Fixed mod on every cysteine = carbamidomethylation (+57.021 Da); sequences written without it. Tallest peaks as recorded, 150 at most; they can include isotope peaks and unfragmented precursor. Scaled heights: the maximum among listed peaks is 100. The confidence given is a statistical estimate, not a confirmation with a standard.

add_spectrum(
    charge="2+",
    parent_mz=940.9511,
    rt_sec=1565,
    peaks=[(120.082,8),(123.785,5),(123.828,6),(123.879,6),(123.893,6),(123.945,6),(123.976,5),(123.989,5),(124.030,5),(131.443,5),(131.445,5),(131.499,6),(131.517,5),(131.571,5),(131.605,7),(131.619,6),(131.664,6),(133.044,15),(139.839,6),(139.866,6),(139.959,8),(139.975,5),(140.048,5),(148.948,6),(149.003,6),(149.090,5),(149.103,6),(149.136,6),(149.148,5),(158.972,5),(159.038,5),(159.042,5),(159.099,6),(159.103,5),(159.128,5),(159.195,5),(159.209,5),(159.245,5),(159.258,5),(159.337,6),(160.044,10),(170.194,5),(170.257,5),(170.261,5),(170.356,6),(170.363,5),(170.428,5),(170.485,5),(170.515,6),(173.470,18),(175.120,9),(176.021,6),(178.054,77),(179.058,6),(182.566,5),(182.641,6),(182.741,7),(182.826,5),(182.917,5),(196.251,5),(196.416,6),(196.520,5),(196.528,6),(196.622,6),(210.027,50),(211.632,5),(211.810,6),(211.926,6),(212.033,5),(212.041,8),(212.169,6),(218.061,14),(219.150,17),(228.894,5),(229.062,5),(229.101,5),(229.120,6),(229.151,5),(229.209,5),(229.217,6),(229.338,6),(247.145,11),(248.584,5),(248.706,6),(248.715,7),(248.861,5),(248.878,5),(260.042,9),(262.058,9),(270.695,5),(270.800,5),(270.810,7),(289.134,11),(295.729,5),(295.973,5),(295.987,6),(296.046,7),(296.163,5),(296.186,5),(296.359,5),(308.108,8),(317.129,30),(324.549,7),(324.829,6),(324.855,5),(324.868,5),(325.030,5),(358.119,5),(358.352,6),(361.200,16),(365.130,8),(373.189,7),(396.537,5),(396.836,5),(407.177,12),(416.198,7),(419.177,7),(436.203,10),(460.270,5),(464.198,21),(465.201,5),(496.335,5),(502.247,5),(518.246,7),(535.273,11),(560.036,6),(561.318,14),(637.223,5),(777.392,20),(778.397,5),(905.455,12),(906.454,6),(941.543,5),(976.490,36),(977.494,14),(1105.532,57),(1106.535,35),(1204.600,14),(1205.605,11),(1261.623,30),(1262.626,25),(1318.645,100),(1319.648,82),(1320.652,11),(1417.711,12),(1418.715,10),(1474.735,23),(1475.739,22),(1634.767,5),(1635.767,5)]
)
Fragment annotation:
y1 175.120
y2 361.200
y3 460.270
y4 561.318
y6 777.392
y7 905.455
y8 976.490
y9 1105.532
y10 1204.600
y11 1261.623
y12 1318.645
y13 1417.711
y14 1474.735
y15 1634.767
b2 247.145
b3 407.177
b4 464.198
a2 219.150
a4 436.203
int(CGV) 317.129
int(FCG) 365.130
Imm-F 120.082
Imm-C(cam) 133.044
b4 iso1 465.201
y6 iso1 778.397
y7 iso1 906.454
y8 iso1 977.494
y9 iso1 1106.535
y10 iso1 1205.605
y11 iso1 1262.626
y12 iso1 1319.648
y12 iso2 1320.652
y13 iso1 1418.715
y14 iso1 1475.739
y15 iso1 1635.767
First choice: VFCGVGGVEAQSETVWR
Probability: 0.99
Modified residues: only the fixed ones; Formula: C82H125N23O26S; Calculated mass: 1879.8887 Da; Error: -0.6 ppm; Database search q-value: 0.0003; Protein match: Elongation factor G (fusA, Q1Q141); Location: 101-117; Measured neutral mass: 1879.888 Da

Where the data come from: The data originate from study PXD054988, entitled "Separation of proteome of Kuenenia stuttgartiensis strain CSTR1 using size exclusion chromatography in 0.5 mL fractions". The sample was obtained from Candidatus Kuenenia stuttgartensis. Sample conditions: run type: fraction series; strain: CSTR1; material: cell extract; extract: size exclusion fraction F17 (0.5 mL); fraction: F17. The protein sample was treated with trypsin for digestion. MS2 spectra: HCD, acquired on Orbitrap Fusion.